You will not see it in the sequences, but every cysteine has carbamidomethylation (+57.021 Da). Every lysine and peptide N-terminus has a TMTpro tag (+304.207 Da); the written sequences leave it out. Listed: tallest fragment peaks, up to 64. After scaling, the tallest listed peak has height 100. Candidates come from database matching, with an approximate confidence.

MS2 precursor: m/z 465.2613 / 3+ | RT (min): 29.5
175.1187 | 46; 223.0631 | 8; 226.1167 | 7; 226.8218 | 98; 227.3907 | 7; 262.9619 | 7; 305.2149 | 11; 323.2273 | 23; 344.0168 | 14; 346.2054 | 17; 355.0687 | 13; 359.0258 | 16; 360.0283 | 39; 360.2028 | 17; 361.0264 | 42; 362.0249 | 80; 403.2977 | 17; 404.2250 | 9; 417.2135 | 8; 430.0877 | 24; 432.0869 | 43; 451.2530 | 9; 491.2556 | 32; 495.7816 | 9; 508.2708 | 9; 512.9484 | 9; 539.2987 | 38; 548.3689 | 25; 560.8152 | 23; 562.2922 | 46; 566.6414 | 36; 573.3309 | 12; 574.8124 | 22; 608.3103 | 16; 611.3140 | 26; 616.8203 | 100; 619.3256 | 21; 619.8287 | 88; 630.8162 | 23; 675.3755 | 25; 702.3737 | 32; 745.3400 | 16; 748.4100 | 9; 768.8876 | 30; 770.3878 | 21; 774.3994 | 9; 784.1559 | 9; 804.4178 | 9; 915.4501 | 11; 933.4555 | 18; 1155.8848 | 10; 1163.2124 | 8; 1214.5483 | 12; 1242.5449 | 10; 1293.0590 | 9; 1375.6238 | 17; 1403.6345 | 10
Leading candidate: REELASSAAR
Assignment confidence: very high, 99%
Calculated mass: 1392.7646 Da
Matched intensity: 25%
Neutral mass: 1392.762 Da
Residues the ladder does not order: none
Fragment annotation:
* 175.1187 = y1
* 404.2250 = y4
* 491.2556 = y5
* 562.2922 = y6
* 675.3755 = y7
* 804.4178 = y8
* 933.4555 = y9
* 360.2028 = b3++
* 495.7816 = b6++
* 539.2987 = b7++
* 574.8124 = b8++
* 915.4501 = y9-H2O
* 573.3309 = b2-NH3
* 702.3737 = b3-NH3
* 305.2149 = intact tag

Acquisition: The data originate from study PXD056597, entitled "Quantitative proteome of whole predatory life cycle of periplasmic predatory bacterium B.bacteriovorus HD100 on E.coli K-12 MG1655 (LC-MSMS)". Source organism: Bdellovibrio bacteriovorus HD100. Recorded for this sample: strain: HD100 and K-12 MG1655; material: cell pellet; genotype: wild type; medium: Ca/HEPES buffer. Cleavage enzyme: trypsin. Spectra were acquired on Orbitrap Fusion Lumos.